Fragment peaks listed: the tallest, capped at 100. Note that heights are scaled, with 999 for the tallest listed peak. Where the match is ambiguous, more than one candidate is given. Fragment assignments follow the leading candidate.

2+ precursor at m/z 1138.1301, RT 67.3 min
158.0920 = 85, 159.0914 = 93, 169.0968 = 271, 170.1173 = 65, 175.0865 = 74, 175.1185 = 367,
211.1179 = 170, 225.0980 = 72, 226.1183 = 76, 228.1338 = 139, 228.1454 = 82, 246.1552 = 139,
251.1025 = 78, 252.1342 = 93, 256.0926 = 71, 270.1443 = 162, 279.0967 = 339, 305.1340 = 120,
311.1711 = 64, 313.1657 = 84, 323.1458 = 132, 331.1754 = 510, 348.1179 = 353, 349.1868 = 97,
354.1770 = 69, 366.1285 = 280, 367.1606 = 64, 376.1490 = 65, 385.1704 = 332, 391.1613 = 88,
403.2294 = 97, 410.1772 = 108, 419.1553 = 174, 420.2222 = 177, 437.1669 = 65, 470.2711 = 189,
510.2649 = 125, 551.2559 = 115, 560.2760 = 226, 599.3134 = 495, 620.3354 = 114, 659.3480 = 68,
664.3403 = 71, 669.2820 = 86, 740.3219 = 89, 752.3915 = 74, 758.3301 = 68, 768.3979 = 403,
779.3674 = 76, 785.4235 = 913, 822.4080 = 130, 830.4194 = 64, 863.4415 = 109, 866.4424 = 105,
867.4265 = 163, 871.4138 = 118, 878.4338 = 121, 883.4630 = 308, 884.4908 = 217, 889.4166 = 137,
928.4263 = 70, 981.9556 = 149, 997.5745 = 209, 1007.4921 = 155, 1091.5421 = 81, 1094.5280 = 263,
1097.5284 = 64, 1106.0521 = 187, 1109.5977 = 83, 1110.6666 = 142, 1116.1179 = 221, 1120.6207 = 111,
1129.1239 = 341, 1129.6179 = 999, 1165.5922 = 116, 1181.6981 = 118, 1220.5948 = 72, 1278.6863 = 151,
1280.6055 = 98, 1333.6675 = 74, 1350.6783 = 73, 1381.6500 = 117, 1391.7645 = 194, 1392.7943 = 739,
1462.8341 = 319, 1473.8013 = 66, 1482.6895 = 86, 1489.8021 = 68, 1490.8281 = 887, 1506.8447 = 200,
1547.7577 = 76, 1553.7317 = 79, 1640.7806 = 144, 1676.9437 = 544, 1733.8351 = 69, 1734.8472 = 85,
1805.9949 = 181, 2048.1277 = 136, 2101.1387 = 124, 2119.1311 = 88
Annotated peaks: 175.1185 y1+, 785.4235 y7+, 884.4908 y8+, 997.5745 y9+, 1110.6666 y10+, 1181.6981 y11+, 1392.7943 y13+, 2048.1277 y19+, 228.1454 b2+, 883.4630 b8+, 1165.5922 b11+, 1278.6863 b12+, 1391.7645 b13+, 1490.8281 b14+, 2101.1387 b20+, 158.0920 y1-NH3+, 768.3979 y7-NH3+, 211.1179 b2-NH3+, 866.4424 b8-NH3+, 1473.8013 b14-NH3+, 1462.8341 a14+, 1129.1239 p-H2O++, 1129.6179 p-NH3++, 354.1770 int. PQQ, 510.2649 int. PQQGV
Candidates, best first:
* ARIDEGIQPNAILVPQQGVTR, 0.90
Formula: C98H167N31O31
Error: +0.5 ppm
Matched intensity: 41%
Cleavages seen: 8 of 20
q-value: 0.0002
Residues whose order the peaks leave open: A1-R2, I3-Q8, P9-N10, P15-T20

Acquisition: Proteins were digested with trypsin. The measurements used Q Exactive HF as the mass spectrometer and HCD for fragmentation.